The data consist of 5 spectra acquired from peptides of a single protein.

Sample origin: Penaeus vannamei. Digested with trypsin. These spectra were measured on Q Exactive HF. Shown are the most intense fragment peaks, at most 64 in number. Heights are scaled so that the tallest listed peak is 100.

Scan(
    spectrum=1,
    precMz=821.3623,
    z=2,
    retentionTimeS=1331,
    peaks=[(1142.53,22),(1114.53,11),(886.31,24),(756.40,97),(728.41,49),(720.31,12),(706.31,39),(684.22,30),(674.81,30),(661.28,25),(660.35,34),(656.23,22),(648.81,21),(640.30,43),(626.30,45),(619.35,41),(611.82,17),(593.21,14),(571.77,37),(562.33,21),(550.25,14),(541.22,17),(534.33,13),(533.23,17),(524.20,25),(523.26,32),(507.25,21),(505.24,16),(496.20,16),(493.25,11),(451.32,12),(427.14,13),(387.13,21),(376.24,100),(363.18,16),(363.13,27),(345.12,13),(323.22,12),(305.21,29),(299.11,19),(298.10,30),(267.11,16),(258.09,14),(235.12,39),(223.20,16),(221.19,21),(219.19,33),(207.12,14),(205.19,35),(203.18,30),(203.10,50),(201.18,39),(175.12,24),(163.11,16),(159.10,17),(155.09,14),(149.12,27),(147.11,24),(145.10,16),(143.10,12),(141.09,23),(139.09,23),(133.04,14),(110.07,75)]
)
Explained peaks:
y2 203.10
y3 363.13
y7 886.31
b1 376.24
b2 562.33
b3 619.35
b4 756.40
b6²⁺ 507.25
b7 1142.53
b7²⁺ 571.77
b8²⁺ 640.30
b9²⁺ 720.31
y3-H2O 345.12
a2 534.33
a4 728.41
a7 1114.53
internal PC[Carbamidomethyl]E 387.13
internal C[Carbamidomethyl]EH 427.14
internal PC[Carbamidomethyl]EHC[Carbamidomethyl] 684.22
immonium H 110.07
immonium C(cam) 133.04
Matches:
1. [iTRAQ8plex]-AWGHPC[Carbamidomethyl]EHC[Carbamidomethyl]PS | firm, 99%

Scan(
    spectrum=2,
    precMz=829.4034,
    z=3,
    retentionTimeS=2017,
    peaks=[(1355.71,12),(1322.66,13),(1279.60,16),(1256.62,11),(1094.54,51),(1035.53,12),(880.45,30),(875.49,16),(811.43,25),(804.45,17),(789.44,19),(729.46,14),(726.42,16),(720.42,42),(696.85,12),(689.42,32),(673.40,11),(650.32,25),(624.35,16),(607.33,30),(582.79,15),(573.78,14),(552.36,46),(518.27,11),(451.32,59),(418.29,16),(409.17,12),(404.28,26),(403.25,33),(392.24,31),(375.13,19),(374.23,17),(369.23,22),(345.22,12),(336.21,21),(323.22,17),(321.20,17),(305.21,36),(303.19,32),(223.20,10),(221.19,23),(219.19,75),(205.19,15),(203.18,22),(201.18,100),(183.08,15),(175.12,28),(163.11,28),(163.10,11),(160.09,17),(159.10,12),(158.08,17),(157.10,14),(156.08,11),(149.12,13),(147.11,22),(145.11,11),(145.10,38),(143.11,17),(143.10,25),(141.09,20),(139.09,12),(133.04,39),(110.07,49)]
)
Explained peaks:
y1 451.32
y2 552.36
y3 689.42
y3²⁺ 345.22
y4 804.45
y5 875.49
y6 1035.53
y6²⁺ 518.27
y7²⁺ 582.79
y8 1279.60
y9²⁺ 696.85
b1 392.24
b4 607.33
b5 720.42
b6 880.45
b8 1094.54
b10 1322.66
y3-H2O²⁺ 336.21
y7-H2O²⁺ 573.78
internal C[Carbamidomethyl]VD 375.13
immonium H 110.07
immonium C(cam) 133.04
Matches:
1. [iTRAQ8plex]-SGGTLC[Carbamidomethyl]VDIDEC[Carbamidomethyl]ADHTK[iTRAQ8plex] | firm, 99%

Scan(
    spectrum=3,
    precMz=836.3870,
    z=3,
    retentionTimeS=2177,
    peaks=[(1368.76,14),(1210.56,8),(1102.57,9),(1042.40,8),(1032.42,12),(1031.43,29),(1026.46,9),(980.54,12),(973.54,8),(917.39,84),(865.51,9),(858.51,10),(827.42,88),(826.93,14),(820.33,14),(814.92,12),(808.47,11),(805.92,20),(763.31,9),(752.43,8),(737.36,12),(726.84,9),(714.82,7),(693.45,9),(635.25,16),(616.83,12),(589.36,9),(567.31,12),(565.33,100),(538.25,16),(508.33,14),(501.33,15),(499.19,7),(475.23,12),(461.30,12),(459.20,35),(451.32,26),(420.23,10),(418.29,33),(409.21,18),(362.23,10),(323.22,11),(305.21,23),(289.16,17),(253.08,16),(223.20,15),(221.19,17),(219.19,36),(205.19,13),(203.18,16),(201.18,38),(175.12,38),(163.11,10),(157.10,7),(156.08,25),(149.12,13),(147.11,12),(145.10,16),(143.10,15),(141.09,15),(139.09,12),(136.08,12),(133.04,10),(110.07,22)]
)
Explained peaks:
y1 175.12
y3 289.16
y5 475.23
y6 635.25
y7 763.31
y8 820.33
y9 917.39
y9²⁺ 459.20
y10 1031.43
b1 418.29
b2 565.33
b5 858.51
b6 973.54
b7 1102.57
b2-CH4SO 501.33
internal PPVD 409.21
internal PPVDE 538.25
immonium C(cam) 133.04
Matches:
1. [iTRAQ8plex]-LM[Oxidation]PPVDEC[Carbamidomethyl]TLNPGQC[Carbamidomethyl]GEGGR | firm, 98%

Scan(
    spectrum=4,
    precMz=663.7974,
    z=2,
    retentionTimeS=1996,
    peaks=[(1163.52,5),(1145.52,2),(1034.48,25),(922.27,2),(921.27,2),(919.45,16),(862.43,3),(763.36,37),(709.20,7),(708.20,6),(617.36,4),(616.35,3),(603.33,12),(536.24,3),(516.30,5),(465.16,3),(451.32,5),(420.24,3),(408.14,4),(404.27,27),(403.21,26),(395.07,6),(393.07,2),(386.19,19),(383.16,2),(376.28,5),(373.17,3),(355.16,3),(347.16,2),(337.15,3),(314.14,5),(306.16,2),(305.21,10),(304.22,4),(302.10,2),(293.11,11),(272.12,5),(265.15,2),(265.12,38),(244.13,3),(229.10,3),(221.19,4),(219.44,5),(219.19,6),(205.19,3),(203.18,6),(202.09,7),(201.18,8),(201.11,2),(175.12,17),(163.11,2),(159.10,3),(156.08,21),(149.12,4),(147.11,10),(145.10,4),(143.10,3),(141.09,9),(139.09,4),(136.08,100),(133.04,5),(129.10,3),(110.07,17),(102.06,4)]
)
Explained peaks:
y1 175.12
y2 306.16
y3 403.21
y4 516.30
y5 603.33
y6 763.36
y7 862.43
y8 919.45
y9 1034.48
y10 1163.52
b2 293.11
b3 408.14
b4 465.16
y3-NH3 386.19
y10-H2O 1145.52
a2 265.12
internal PM-CO 201.11
internal PM 229.10
internal DGV 272.12
internal EDG 302.10
immonium E 102.06
immonium C(cam) 133.04
immonium Y 136.08
Matches:
1. YEDGVC[Carbamidomethyl]SLPMR | firm, 99%

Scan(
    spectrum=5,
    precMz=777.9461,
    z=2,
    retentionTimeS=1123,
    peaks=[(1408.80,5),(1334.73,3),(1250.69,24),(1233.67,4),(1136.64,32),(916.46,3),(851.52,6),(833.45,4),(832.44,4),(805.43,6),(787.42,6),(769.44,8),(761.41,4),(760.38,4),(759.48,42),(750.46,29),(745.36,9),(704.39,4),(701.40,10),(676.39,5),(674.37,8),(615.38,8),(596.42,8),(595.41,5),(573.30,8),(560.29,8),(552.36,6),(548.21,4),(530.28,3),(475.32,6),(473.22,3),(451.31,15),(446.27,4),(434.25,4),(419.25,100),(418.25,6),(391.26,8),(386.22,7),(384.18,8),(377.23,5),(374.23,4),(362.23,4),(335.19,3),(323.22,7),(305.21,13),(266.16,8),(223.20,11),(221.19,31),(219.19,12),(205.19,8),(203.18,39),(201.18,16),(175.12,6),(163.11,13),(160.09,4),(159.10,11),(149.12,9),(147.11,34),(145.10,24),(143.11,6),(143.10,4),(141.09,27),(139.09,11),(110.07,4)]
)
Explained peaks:
y1 451.31
y2 552.36
y4 750.46
y5 851.52
y8 1136.64
b1 419.25
b4 704.39
b5 805.43
b5-H2O 787.42
a1 391.26
a4 676.39
p-NH3²⁺ 769.44
Matches:
1. [iTRAQ8plex]-NPSTTPTTK[iTRAQ8plex] | firm, 98%

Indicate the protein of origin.
Putative fibrillin-2-like (C7M84_002386, A0A3R7PW33).